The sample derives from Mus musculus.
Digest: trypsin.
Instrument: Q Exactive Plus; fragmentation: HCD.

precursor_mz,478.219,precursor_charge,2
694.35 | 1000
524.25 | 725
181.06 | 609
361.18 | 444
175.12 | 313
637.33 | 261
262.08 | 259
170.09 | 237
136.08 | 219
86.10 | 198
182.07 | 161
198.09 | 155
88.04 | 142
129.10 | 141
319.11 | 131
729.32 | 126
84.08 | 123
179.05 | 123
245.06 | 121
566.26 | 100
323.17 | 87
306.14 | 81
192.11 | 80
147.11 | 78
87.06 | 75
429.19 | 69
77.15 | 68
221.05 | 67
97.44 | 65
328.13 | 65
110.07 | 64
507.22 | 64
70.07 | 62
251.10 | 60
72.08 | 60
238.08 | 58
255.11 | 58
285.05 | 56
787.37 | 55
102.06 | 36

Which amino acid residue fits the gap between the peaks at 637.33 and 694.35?
The residue mass of glycine (G) is 57.02, which matches the gap of 57.02.

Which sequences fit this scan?
NM[Oxidation]GLYGER
Certainty: 0.99

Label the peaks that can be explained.
175.12 (y1); 361.18 (y3); 524.25 (y4); 637.33 (y5); 694.35 (y6); 262.08 (b2); 319.11 (b3); 507.22 (y4-NH3); 198.09 (b2-CH4SO); 245.06 (b2-NH3); 255.11 (b3-CH4SO); 87.06 (a1); 86.10 (imm. L/I); 102.06 (imm. E); 136.08 (imm. Y)

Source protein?
Aspartate aminotransferase, mitochondrial (Got2, P05202), residues 280 to 287.

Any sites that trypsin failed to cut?
There are none.

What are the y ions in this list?
y1, y3, y4, y5 and y6.

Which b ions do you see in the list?
b2 and b3.